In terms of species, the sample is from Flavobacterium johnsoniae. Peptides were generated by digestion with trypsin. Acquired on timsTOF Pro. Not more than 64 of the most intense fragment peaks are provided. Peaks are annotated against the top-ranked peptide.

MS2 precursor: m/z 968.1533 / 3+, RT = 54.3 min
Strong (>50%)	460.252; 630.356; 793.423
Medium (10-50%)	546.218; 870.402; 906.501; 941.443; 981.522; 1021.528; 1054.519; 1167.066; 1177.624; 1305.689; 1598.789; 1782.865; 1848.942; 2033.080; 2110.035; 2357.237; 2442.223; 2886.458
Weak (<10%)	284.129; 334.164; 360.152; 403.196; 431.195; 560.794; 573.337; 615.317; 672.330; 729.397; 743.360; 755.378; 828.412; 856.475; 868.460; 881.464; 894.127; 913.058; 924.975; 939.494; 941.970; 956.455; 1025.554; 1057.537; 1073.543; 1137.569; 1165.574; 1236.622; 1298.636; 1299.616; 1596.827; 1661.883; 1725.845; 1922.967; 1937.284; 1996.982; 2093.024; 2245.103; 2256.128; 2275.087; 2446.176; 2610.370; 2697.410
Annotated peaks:
284.13 b3
403.20 a4
431.20 b4
460.25 y4
546.22 b5
560.79 y10²⁺
573.34 y5
630.36 y6
729.40 y14-H2O²⁺
793.42 y7
870.40 b8
881.46 y17²⁺
906.50 y8
924.98 y18²⁺
941.44 b9
981.52 y19²⁺
1021.53 y9
1054.52 b10
1177.62 y11
1236.62 y24²⁺
1299.62 b13
1305.69 y12
1725.85 b17
1782.87 b18
1848.94 y18
1996.98 b20
2033.08 y20
2093.02 b21-NH3
2110.04 b21
2357.24 y23
Sequences that fit: {"DAPFDPNIALSTGQGLQGVDIYGLPSTR": "99%"}
Calculated mass: 2901.4509 Da; Explained intensity: 72%; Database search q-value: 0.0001; Observed mass: 2901.438 Da; Order not shown by the fragments: D1-P3, P6-I8, T12-G13, Q14-L16, P25-R28